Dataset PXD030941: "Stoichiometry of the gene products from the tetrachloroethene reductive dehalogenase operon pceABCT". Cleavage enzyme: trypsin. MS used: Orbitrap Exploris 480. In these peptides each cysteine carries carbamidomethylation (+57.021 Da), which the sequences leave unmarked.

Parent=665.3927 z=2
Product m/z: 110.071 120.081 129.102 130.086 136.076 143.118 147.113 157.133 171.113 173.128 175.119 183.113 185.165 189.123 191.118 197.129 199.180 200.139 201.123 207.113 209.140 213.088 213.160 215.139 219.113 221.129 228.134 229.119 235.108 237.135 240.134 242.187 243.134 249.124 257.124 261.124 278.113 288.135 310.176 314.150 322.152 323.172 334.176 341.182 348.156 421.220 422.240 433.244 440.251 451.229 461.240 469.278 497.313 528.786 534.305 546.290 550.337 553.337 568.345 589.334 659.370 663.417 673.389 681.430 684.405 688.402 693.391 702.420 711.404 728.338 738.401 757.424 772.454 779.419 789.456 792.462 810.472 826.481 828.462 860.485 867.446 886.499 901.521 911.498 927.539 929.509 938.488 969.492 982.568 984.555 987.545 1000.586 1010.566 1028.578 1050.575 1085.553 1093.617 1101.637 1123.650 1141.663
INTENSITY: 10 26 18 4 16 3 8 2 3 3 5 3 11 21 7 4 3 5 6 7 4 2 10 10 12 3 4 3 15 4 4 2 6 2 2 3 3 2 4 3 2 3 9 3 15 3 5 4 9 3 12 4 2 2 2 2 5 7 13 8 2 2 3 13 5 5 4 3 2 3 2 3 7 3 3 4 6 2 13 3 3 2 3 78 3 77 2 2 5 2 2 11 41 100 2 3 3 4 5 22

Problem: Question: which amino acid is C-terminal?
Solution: A, alanine.

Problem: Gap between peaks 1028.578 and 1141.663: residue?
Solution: The gap equals 113.085 and corresponds to leucine or isoleucine (L/I), which has a residue mass of 113.084.

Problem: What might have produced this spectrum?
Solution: FAELKPAATVIVA
Match confidence: confident, 99%

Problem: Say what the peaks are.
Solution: 120.081 = F immonium; 171.113 = y2-H2O; 173.128 = int. TV-CO; 183.113 = int. TV-H2O; 185.165 = int. VI-CO; 189.123 = y2; 191.118 = a2; 201.123 = int. TV; 213.160 = int. VI; 215.139 = int. EL-CO; 219.113 = b2; 240.134 = int. PAA; 242.187 = int. LK; 243.134 = int. EL; 341.182 = int. PAAT; 348.156 = b3; 433.244 = a4; 440.251 = int. PAATV; 461.240 = b4; 553.337 = int. PAATVI; 589.334 = b5; 757.424 = b7; 828.462 = b8; 901.521 = a9; 911.498 = b9-H2O; 929.509 = b9; 1000.586 = a10; 1010.566 = b10-H2O; 1028.578 = b10; 1123.650 = b11-H2O; 1141.663 = b11

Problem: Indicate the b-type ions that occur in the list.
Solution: b2, b3, b4, b5, b7, b8, b9, b10 and b11.

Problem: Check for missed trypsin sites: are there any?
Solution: Zero missed sites.

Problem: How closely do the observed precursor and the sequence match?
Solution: By calculation the m/z is 665.3925, which means an error of +0.3 ppm.

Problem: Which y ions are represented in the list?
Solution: y2.